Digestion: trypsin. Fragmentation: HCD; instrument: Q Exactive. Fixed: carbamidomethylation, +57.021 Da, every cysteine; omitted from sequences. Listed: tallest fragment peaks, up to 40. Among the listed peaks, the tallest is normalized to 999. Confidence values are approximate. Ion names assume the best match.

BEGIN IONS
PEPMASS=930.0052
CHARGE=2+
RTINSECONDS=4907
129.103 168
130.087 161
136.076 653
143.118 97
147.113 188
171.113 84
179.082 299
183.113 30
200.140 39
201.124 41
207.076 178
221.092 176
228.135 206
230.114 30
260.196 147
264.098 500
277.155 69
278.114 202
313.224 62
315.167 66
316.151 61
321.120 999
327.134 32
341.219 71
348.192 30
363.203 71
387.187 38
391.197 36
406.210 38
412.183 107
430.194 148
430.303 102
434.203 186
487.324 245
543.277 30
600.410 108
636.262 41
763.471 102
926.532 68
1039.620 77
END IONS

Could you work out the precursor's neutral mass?
Evaluating 2 × (m/z − 1.00728) gives 1857.996 Da.

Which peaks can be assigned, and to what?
{"y1": 147.113, "y2": 260.196, "y4": 430.303, "y5": 487.324, "y6": 600.410, "y7": 763.471, "y8": 926.532, "y9": 1039.620, "b1": 207.076, "b2": 264.098, "b3": 321.120, "b4": 434.203, "b6": 636.262, "y1-H2O": 129.103, "y1-NH3": 130.087, "a1": 179.082, "a4": 406.210, "int GL-CO": 143.118, "int GL": 171.113, "int LS-H2O": 183.113, "int LS": 201.124, "int GGL": 228.135, "int LY": 277.155, "int GGLS": 315.167, "int LSD": 316.151, "int YY": 327.134, "int IGGI": 341.219, "int ALY": 348.192, "int SDLA": 387.187, "int YIGG": 391.197, "immonium Y": 136.076}

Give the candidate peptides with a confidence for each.
* [Carbamyl]-YGGLSDLALYYIGGIIK (0.90)

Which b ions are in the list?
b1, b2, b3, b4 and b6.

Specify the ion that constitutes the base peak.
What appears at m/z 321.120 is b3, namely the first 3 residues (YGG), charge 1+.

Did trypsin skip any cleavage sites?
There are none.

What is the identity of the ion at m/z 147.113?
Assignment for m/z 147.113: y1, i.e. the last residue (K), charge 1+.